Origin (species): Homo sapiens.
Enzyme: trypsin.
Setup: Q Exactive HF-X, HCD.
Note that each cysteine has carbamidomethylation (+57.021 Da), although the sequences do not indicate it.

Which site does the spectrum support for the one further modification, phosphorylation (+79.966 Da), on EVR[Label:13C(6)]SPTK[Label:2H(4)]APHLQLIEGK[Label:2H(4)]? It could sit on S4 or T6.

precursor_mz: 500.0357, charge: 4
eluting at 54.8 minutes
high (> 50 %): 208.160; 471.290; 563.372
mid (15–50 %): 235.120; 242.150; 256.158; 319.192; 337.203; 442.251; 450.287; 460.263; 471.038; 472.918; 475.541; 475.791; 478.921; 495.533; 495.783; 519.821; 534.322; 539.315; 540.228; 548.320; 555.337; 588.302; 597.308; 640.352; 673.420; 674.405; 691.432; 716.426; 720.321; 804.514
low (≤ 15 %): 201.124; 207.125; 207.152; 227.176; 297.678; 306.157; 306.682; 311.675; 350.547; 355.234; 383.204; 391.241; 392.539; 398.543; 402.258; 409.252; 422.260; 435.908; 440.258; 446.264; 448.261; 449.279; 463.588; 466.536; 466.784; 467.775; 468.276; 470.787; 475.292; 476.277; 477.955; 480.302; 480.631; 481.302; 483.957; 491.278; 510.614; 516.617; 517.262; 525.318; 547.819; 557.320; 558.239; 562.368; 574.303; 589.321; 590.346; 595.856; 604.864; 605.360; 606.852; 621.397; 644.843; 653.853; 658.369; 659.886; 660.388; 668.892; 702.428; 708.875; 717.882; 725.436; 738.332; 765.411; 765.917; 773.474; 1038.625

It is S4, and not T6, that fits y13+++ at 480.631 and b4+ at 558.239. Localized to S4: EVR[Label:13C(6)]S[Phospho]PTK[Label:2H(4)]APHLQLIEGK[Label:2H(4)].

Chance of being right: 99%
Ion assignments: 208.160 is y2+ | 337.203 is y3+ | 450.287 is y4+ | 563.372 is y5+ | 691.432 is y6+ | 804.514 is y7+ | 471.290 is y8++ | 1038.625 is y9+ | 519.821 is y9++ | 555.337 is y10++ | 621.397 is y11++ | 480.631 is y13+++ | 590.346 is y15+++ | 467.775 is y16++++ | 391.241 is b3+ | 558.239 is b4+ | 597.308 is b10++ | 398.543 is b10+++ | 653.853 is b11++ | 717.882 is b12++ | 478.921 is b12+++ | 516.617 is b13+++ | 319.192 is y3-H2O+ | 673.420 is y6-H2O+ | 674.405 is y6-NH3+ | 460.263 is b4-H3PO4+ | 540.228 is b4-H2O+ | 557.320 is b5-H3PO4+ | 658.369 is b6-H3PO4+ | 738.332 is b6-H2O+ | 548.320 is b10-H3PO4++ | 588.302 is b10-H2O++ | 604.864 is b11-H3PO4++ | 644.843 is b11-H2O++ | 668.892 is b12-H3PO4++ | 708.875 is b12-H2O++ | 725.436 is b13-H3PO4++ | 765.411 is b13-H2O++ | 765.917 is b13-NH3++ | 201.124 is a2+ | 475.541 is precursor-H3PO4++++ | 495.533 is precursor-H2O++++ | 495.783 is precursor-NH3++++ | 207.125 is int PH-CO | 227.176 is int LI | 235.120 is int PH | 242.150 is int LQ | 306.157 is int APH | 355.234 is int LQL | 702.428 is int PHLQLI | 475.791 is precursor-H3PO4++++ isotope | 605.360 is b11-H3PO4++ isotope